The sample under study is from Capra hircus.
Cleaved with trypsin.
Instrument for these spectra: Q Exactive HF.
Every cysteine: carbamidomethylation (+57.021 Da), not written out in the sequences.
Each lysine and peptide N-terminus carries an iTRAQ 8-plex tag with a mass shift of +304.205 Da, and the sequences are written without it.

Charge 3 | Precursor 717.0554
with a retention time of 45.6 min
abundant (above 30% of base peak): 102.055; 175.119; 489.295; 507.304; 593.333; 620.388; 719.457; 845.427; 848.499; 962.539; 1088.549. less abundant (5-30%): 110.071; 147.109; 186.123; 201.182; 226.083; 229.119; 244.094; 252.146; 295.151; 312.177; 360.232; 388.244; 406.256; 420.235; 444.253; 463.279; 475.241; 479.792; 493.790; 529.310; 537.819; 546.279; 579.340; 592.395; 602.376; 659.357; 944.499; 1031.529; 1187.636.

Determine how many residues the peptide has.
17 residues.

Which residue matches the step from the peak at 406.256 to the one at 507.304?
The distance between the peaks is 101.048, which fits the residue mass of threonine (T), 101.048.

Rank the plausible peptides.
TTIVENVGSVEGLAYHR
P(correct): 99%

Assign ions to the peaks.
immonium E at 102.055, immonium H at 110.071, y1 at 175.119, int(EN-H2O) at 226.083, int(VE) at 229.119, int(EN) at 244.094, y2-NH3 at 295.151, y2 at 312.177, b1 at 406.256, y3 at 475.241, b2-H2O at 489.295, b2 at 507.304, y4 at 546.279, a3 at 592.395, b3-H2O at 602.376, b3 at 620.388, y5 at 659.357, b4 at 719.457, y7 at 845.427, b5 at 848.499, y8 at 944.499, b6 at 962.539, y9 at 1031.529, y10 at 1088.549, y11 at 1187.636

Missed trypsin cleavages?
None were missed.

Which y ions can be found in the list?
y1, y2, y3, y4, y5, y7, y8, y9, y10 and y11.

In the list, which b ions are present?
b1, b2, b3, b4, b5 and b6.

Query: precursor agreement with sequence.
The mass error is -1.8 ppm, as the calculated m/z is 717.0567.